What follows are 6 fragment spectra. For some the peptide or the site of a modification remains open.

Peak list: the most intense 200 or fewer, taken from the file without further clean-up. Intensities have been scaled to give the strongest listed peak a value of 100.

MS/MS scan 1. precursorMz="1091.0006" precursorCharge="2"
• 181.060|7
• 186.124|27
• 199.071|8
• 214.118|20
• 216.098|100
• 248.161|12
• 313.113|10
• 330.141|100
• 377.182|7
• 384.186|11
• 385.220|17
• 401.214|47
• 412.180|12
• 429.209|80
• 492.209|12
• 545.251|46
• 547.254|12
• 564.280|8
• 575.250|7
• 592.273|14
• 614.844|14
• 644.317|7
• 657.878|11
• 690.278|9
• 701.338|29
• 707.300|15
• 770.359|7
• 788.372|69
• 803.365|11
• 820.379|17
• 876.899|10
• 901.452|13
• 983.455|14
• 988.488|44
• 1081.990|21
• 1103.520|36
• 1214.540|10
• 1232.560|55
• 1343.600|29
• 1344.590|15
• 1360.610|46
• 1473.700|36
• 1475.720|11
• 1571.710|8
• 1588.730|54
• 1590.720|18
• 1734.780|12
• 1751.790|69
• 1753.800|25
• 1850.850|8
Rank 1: SQNVYDLQEDSISGVC(+57.02)HTK picked at isotope +1 (confidence 99%)
Explained peaks: y2 +TK 248.161, y3 +H 385.220, y4 +C(+57.02) 545.251, y5 +V 644.317, y6 +G 701.338, y7 +S 788.372, y8 +I 901.452, y9 +S 988.488, y10 +D 1103.520, y11 +E 1232.560, y12 +Q 1360.610, y13 +L 1473.700, y14 +D 1588.730, y15 +Y 1751.790, y16 +V 1850.850, b2 +SQ 216.098, b3 +N 330.141, b4 +V 429.209, b5 +Y 592.273, b6 +D 707.300, b7 +L 820.379, y7-H2O 770.359, y11-H2O 1214.540, y12-NH3 1343.600, y14-NH3 1571.710, y15-NH3 1734.780, b2-NH3 199.071, b3-NH3 313.113, b4-NH3 412.180, b5-NH3 575.250, b6-NH3 690.278, b7-NH3 803.365, a4 401.214, a5 564.280, precursor-NH3++ 1081.990, int NV-CO 186.124, int NV 214.118, int NVY 377.182, int NVYD 492.209

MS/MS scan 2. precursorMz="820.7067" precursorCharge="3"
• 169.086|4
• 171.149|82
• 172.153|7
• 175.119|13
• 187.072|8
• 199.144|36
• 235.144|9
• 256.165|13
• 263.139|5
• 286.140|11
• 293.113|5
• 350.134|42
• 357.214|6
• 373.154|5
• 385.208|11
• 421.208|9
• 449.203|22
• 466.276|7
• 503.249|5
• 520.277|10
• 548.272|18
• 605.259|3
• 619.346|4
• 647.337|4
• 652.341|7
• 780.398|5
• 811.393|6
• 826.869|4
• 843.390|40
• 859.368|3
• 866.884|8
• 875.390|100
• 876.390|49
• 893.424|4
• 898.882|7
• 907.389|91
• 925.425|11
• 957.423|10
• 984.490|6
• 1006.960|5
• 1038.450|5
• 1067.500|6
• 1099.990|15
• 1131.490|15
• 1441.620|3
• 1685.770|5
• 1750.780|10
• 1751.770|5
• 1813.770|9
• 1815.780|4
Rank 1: VVGEYVPGAM(+15.99)YMM(+31.99)GFQGEYKR (confidence 45%) or VVGEYVPGAM(+15.99)YM(+31.99)MGFQGEYKR (confidence 30%) or VVGEYVP(+15.99)GAMYM(+31.99)MGFQGEYKR (confidence 5%)
These differ only in where the modification sits.
Explained peaks (top candidate): y1 +R 175.119, y3 +YK 466.276, y5 +GE 652.341, y6 +Q 780.398, y8 +GF 984.490, y11 +YMM(+31.99) 1441.620, y15 1813.770, y15++ 907.389, y17++ +YV 1038.450, y19++ +GE 1131.490, b2 +VV 199.144, b3 +G 256.165, b4 +E 385.208, b5 +Y 548.272, b6 +V 647.337, y15-CH4SO++ 875.390, y15-NH3++ 898.882, a2 171.149, a4 357.214, a5 520.277, a6 619.346, int GE 187.072, int YV-CO 235.144, int YV 263.139, int VGE 286.140, int EY 293.113, int GEY 350.134, int PGAM(+15.99) 373.154, int EYK 421.208, int VGEY 449.203, a2 iso1 172.153

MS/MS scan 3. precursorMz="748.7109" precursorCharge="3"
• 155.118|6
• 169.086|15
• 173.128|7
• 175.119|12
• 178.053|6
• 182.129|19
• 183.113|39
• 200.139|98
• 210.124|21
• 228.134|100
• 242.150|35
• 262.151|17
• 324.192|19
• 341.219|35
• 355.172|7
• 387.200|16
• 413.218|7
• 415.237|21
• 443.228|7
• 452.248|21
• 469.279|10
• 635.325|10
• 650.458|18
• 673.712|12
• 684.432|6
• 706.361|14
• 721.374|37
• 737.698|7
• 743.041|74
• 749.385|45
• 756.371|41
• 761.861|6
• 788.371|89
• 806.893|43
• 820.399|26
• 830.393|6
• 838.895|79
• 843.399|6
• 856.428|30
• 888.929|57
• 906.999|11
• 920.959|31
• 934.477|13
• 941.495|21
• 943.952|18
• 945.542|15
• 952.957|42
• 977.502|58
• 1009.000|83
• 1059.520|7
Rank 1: QVLQVTPFAERHGAATM(+15.99)ESR (confidence 40%)
Explained peaks: y1 +R 175.119, y2 +S 262.151, y14++ 788.371, y15++ +T 838.895, y18++ +LQV 1009.000, b2 +QV 228.134, b3 +L 341.219, b4 +Q 469.279, y14-CH4SO++ 756.371, y15-CH4SO++ 806.893, y17-NH3++ 943.952, b2-H2O 210.124, b3-NH3 324.192, b4-NH3 452.248, a2 200.139, precursor-NH3+++ 743.041, int LQ 242.150

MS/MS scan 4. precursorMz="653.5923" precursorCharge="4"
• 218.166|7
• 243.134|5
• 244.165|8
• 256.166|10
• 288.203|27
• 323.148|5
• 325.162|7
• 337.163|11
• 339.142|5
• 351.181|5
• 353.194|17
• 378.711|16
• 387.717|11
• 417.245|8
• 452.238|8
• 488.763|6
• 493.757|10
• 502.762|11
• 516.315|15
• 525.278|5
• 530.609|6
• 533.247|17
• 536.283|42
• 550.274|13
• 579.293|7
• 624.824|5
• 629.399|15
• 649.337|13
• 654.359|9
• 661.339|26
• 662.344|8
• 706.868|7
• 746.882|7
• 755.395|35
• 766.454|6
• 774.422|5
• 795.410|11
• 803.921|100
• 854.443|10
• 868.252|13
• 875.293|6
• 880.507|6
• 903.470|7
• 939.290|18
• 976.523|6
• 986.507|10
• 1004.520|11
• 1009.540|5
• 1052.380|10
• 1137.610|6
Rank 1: DRNFKIETPPFQQENHLVEIR picked at isotope +1 (confidence 99%)
Explained peaks: y2 +IR 288.203, y3 +E 417.245, y4 +V 516.315, y5 +L 629.399, y6 +H 766.454, y7 +N 880.507, y8 +E 1009.540, y9 +Q 1137.610, y11++ +FQ 706.868, y12++ +P 755.395, y13++ +P 803.921, y13+++ 536.283, y14++ +T 854.443, b4 533.247, b5 +K 661.339, b6 +I 774.422, b6++ 387.717, b7 +E 903.470, b7++ 452.238, b8 +T 1004.520, b8++ 502.762, y10-NH3++ 624.824, y12-NH3++ 746.882, y13-NH3++ 795.410, b6-H2O++ 378.711, b8-H2O 986.507, b8-H2O++ 493.757, a8 976.523, int IE 243.134, b5 iso1 662.344

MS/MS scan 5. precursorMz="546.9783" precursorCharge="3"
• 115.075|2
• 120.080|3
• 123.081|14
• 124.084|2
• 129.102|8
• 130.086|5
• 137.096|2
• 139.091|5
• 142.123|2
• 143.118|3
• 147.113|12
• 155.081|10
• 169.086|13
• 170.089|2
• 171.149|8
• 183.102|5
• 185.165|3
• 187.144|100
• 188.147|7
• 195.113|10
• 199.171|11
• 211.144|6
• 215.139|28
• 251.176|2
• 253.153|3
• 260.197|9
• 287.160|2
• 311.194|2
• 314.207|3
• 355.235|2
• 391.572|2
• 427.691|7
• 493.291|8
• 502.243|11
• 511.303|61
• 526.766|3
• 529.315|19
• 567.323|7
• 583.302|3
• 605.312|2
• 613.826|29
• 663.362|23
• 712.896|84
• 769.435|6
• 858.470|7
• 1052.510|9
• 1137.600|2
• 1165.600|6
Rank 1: TLVVPRN(+0.98)NEQNILK (confidence 75%) or TLVVPRNNEQN(+0.98)ILK (confidence 10%) or TLVVPRNN(+0.98)EQNILK (confidence 10%)
These differ only in where the modification sits.
Explained peaks (top candidate): y1 +K 147.113, y2 +L 260.197, y3++ +I 187.144, y7 858.470, y10++ +PRN(+0.98) 613.826, y11++ +V 663.362, y12++ +V 712.896, y13++ +L 769.435, b2 +TL 215.139, b3 +V 314.207, y1-H2O 129.102, y1-NH3 130.086, y10-NH3++ 605.312

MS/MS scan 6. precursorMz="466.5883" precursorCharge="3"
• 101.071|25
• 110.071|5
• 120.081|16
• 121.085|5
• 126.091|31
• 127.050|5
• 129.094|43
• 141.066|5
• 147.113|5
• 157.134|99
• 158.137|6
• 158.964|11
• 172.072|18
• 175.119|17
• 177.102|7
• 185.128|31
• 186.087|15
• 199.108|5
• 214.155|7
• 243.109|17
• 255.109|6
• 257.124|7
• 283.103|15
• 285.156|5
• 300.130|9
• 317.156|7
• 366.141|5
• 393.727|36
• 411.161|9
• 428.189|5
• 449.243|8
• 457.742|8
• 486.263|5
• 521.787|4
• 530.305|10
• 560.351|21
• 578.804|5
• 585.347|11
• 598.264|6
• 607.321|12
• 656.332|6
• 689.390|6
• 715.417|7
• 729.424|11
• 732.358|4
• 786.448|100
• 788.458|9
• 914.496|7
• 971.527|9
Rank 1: ALGNAGQPESIK(+57.02)R (confidence 70%)
Explained peaks: y1 +R 175.119, y4 +SIK(+57.02) 560.351, y5 +E 689.390, y6 +P 786.448, y6++ 393.727, y7 +Q 914.496, y8 +G 971.527, y8++ 486.263, y9++ +A 521.787, y10++ +N 578.804, y11++ +G 607.321, b2 +AL 185.128, y7-NH3++ 449.243, a2 157.134, a3 214.155, int GN 172.072, int NA 186.087, int GNA 243.109, int AGQ 257.124, int LGN 285.156, int GNAG 300.130, imm(Q) 101.071, a2 iso1 158.137

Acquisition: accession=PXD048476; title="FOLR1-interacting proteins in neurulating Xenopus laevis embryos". Origin (species): Xenopus laevis. Stage 16 embryo lysates; FOLR1 immunoprecipitation with cross-linked protein G beads; short SDS-PAGE run; in-gel trypsin digestion; nanoLC C18 separation on Q Exactive Plus; top 15 HCD data-dependent acquisition; X! Tandem search. For digestion, trypsin was used.